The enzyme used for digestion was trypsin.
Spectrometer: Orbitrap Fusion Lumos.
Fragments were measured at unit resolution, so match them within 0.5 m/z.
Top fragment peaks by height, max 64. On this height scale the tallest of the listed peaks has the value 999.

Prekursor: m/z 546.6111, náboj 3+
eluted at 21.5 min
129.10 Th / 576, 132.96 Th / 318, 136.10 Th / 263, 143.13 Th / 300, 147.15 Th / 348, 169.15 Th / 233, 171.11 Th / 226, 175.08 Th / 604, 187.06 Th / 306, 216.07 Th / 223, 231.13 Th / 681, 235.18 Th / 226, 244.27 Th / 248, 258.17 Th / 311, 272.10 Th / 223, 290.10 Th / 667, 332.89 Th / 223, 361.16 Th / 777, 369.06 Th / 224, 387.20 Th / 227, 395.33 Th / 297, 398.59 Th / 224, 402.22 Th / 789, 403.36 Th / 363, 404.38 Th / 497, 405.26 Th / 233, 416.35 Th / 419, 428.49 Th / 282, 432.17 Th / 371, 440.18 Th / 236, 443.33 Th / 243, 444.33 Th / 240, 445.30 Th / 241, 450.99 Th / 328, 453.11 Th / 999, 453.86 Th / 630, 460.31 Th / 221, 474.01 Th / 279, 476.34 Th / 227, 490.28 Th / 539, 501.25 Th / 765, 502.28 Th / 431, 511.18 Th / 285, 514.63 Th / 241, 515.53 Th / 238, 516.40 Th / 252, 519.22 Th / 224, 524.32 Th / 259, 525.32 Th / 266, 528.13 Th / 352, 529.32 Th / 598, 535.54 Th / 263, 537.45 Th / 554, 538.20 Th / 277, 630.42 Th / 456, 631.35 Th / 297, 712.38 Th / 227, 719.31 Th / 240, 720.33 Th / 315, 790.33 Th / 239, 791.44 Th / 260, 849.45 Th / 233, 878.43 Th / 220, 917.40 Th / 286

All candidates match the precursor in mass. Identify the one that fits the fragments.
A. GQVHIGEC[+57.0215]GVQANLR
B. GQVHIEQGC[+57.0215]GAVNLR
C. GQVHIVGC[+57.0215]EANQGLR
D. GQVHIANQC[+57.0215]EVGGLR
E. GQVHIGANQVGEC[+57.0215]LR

Answer D: GQVHIANQC[+57.0215]EVGGLR. Counting the matched b and y ions gives 6 for A, 7 for B, 5 for C, 10 for D and 4 for E.

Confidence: very high
What each peak is:
- y1, 175.08
- b7^2, 361.16
- y4, 402.22
- y5, 501.25
- y6, 630.42
- b7, 720.33
- y7, 790.33